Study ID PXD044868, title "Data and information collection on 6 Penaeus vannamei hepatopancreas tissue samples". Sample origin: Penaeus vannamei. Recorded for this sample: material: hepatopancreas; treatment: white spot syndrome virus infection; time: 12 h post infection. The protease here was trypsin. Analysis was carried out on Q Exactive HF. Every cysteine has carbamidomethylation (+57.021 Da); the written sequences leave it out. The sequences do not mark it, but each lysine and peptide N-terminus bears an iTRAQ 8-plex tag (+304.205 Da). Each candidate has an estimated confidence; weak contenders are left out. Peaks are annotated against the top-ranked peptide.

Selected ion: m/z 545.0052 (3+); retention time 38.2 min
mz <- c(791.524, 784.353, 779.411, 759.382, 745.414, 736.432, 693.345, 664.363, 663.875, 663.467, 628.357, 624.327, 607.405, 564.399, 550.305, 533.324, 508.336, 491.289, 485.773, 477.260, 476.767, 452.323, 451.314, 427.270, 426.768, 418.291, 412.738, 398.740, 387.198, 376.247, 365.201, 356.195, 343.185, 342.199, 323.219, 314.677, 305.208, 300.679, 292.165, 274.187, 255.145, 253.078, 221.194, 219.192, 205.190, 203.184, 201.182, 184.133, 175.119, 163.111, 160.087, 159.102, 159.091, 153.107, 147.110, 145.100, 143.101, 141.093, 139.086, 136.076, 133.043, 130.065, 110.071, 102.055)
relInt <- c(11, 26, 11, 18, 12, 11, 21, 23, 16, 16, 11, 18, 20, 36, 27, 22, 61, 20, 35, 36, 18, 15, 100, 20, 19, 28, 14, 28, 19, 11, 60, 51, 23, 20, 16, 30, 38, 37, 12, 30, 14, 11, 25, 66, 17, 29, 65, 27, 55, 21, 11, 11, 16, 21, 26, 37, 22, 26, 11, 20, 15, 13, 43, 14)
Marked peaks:
  110.071 imm. H
  159.091 imm. W
  274.187 y2-NH3++
  305.208 whole tag
  314.677 b2++
  356.195 b3-H2O++
  365.201 b3++
  412.738 b4-H2O++
  451.314 y1
  476.767 b5-H2O++
  477.260 b5-NH3++
  485.773 b5++
  491.289 b1
  564.399 y2
  663.467 y3
  791.524 y4
Putative IDs:
  WHTIQVIK	high
Mods: only the fixed ones | Elemental formula: C63[13C]14H125N19[15N]2O17 | Mass error: -2.1 ppm | Share of listed intensity explained: 33% | Bonds covered: 7 of 7 | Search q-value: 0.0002 | Taxon: Penaeus vannamei | Observed mass: 1631.994 Da